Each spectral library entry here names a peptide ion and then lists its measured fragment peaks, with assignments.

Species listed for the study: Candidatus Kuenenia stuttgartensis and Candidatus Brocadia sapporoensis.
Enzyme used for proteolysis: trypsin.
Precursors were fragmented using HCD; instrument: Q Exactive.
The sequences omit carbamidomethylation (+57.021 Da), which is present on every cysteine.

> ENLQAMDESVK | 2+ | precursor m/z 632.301
101.072 29 = immonium Q
102.056 29 = a1
104.054 54 = immonium M
110.072 34
120.082 20
129.103 100 = y1-H2O
130.087 28 = y1-NH3
131.119 8
136.076 35
141.103 11
147.113 53 = y1
157.062 10
169.135 12
171.150 18
175.120 15
181.098 10
185.981 9
186.088 10
197.129 11
199.072 11
199.109 13
199.145 12
200.140 14
201.070 8
209.056 12
209.093 13
212.103 8
216.100 9 = a2
217.083 8
226.083 44 = b2-H2O
226.119 13
242.151 13
244.094 54 = b2
246.182 13 = y2
247.981 15
260.198 14
262.177 9
269.162 14
280.166 23
294.147 22
308.162 9
311.173 18
333.215 17 = y3
335.031 10
339.169 30 = b3-H2O
371.229 8
462.260 17 = y4
503.220 16
548.268 11
577.282 14 = y5
593.342 12
649.326 12
650.358 16
707.386 43
708.325 17 = y6
762.400 11
779.362 50 = y7
808.437 33
890.396 21 = y8-NH3
891.457 16
907.422 10 = y8
939.477 24
940.468 8
1020.505 11 = y9
ID confidence: 0.99

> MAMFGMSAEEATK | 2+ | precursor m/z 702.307
101.072 15
102.056 11 = immonium E
104.054 65 = immonium M
110.072 43
120.081 100 = immonium F
127.087 10
129.103 84 = y1-H2O
130.069 14
130.087 24 = y1-NH3
136.076 45
141.103 7
143.119 12
147.113 43 = y1
155.082 10
157.134 12
159.093 23
169.134 14
171.114 8
173.093 12
173.130 9
175.091 52 = a2
175.120 24
183.150 10
185.129 9
187.145 19
197.129 15
200.140 8
201.087 15
201.124 12
203.086 82 = b2
215.139 14
233.166 73
242.151 8
244.094 7
248.162 11 = y2
251.122 24
258.146 18
261.161 31
272.172 9
276.157 10
279.116 10
289.105 10
315.131 10
319.198 13 = y3
332.198 9
334.126 20 = b3
336.139 9 = int(MFG)
448.244 14 = y4
474.229 9
553.297 7
561.292 15
577.282 8 = y5
632.329 20
648.320 8 = y6
685.365 11
735.354 21 = y7
828.448 26
866.389 11 = y8
923.418 34 = y9
924.406 10
942.479 7
1070.485 23 = y10
1142.573 17
1143.547 9
ID confidence: 0.99

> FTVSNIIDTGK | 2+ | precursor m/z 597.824
84.045 12
84.082 31 = immonium K-NH3
85.012 4
86.097 100 = immonium L/I
87.056 8 = immonium N
101.072 5
102.056 10
104.054 8
110.072 25
120.082 54 = immonium F
129.103 36 = y1-H2O
130.087 11 = y1-NH3
133.044 14
136.076 14
141.103 5
147.113 19 = y1
155.082 8
159.078 5
159.092 4
159.113 18
169.098 4
169.134 8
171.150 9
173.130 6
175.120 10
176.108 16
183.114 16
183.150 5
186.090 4
187.073 5
187.109 10 = y2-NH3
187.145 4
189.088 8
197.129 16
199.072 4
199.181 30
201.124 24
204.136 6 = y2
216.099 6
217.082 7
221.129 26 = a2
227.176 9
229.118 4
231.114 15 = b2-H2O
232.114 8
249.124 10 = b2
260.107 4
260.198 5
267.151 4 = y5²⁺
269.126 13
296.198 6
305.184 8 = y3
307.145 14
315.167 5 = int(SNI)
338.181 4
340.164 17
411.199 4
420.211 7 = y4
438.186 9
529.301 9
533.297 6 = y5
602.315 5
800.494 9
847.456 8 = y8
ID confidence: 0.99

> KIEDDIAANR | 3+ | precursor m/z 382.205
84.045 6 = immonium E-H2O
84.082 40 = immonium K-NH3
85.012 12
86.097 100 = immonium L/I
87.056 3 = immonium N
88.040 4 = immonium D
90.056 14
97.066 16
99.056 21
101.061 24
101.071 8
102.056 3 = immonium E
103.022 3
104.054 4
110.072 16
111.045 4
111.081 3
112.087 4 = immonium R-NH3
115.087 4
116.072 3
118.999 5
120.082 35
123.081 4
129.067 5
129.103 37
130.087 10
134.994 5
136.076 20
139.076 4
143.119 20
147.066 5
147.113 13
149.010 3
156.078 3
157.087 3
157.134 3
158.093 3 = y1-NH3
169.086 4
171.113 6
175.120 16 = y1
176.108 3
183.057 3
183.150 3
185.166 13
187.145 4
197.130 3
199.109 3
215.139 3
221.130 3
227.102 4
237.110 2
272.136 3 = y2-NH3
289.163 2 = y2
302.221 2
353.139 4
360.201 11 = y3
365.138 6
418.226 3
431.238 16 = y4
433.258 2
489.310 4
601.282 5 = b5
602.362 3
764.349 3
ID confidence: 0.99

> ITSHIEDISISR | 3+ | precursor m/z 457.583
100.113 12
102.056 8 = immonium E
104.054 6
110.072 48 = immonium H
111.045 8
117.103 10
118.999 5
120.081 28
122.097 14
123.081 7
129.103 47
130.087 10
134.097 14
136.076 26
143.118 10
144.082 7
147.113 10
149.010 9
158.092 6 = y1-NH3
159.093 6
159.113 9
164.108 8
169.134 8
173.129 14
175.120 26 = y1
176.108 100
187.144 8 = a2
197.129 9 = b2-H2O
201.124 12
208.080 29
223.157 10
225.099 16
231.114 8
245.126 7 = y2-NH3
251.152 11
256.130 6
262.152 11 = y2
274.095 26
308.136 6 = int(TSH-H2O)
312.109 6
326.147 13 = int(TSH)
330.120 41
341.220 6
355.199 7
369.215 14
375.238 13 = y3
426.238 9
439.231 9 = b4
440.159 11
440.289 12
462.269 26 = y4
468.285 16
497.311 7
525.305 41
535.286 9 = y9²⁺
575.358 11 = y5
690.384 7 = y6
691.380 16
760.401 22
768.434 5
778.410 33
796.402 11
819.424 18 = y7
932.505 14 = y8
ID confidence: 0.99

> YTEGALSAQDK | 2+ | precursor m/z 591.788
84.045 4 = immonium E-H2O
84.082 10 = immonium K-NH3
86.097 22 = immonium L/I
91.055 3
101.072 5 = immonium Q
102.056 5 = immonium E
110.072 14
119.050 4
120.082 2
129.103 14 = y1-H2O
130.087 5 = y1-NH3
136.076 100 = immonium Y
147.044 2
147.113 9 = y1
148.077 2
158.093 3
159.077 3 = int(SA)
175.088 3
175.120 11
187.072 3 = int(EG)
192.103 45
201.124 2 = int(LS)
202.087 5
203.104 7 = int(TE-CO)
205.098 4
213.088 3 = int(TE-H2O)
219.114 2
230.082 9
231.100 6 = int(TE)
233.093 3
237.124 46 = a2
242.151 3 = int(GAL)
244.094 4 = int(QD)
247.109 24 = b2-H2O
254.151 2
258.110 6 = int(EGA)
262.140 10 = y2
265.119 13 = b2
287.136 2 = int(SAQ)
288.120 4 = int(TEG)
325.187 3
348.166 2
359.159 4 = int(TEGA)
372.189 6 = y3-H2O
373.172 9 = y3-NH3
376.150 4 = b3-H2O
382.210 2
390.200 8 = y3
400.222 2 = int(LSAQ)
402.164 3 = int(SAQD)
414.245 2
440.220 2
461.237 13 = y4
493.247 3
515.249 2
531.242 2 = y5-NH3
548.270 25 = y5
575.295 2
661.355 12 = y6
732.391 5 = y7
789.412 21 = y8
900.447 6 = y9-H2O
918.457 15 = y9
1019.506 6 = y10
ID confidence: 0.99